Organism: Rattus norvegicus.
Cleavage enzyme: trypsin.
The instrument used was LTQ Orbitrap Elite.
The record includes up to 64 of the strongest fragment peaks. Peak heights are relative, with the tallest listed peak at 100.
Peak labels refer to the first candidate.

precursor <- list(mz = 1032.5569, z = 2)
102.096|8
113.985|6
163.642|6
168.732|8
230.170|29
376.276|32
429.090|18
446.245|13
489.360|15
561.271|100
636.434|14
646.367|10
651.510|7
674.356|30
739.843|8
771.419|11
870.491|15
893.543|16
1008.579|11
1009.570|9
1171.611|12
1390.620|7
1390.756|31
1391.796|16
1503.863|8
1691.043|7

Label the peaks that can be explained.
376.276,y1
489.360,y2
636.434,y3
893.543,y5
1390.756,y9
446.245,b2
561.271,b3
674.356,b4
771.419,b5
230.170,intact tag

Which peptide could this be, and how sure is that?
1. [TMT6plex]-TDDIPVWDQEFLK[TMT6plex] 99%

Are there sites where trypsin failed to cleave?
No missed sites.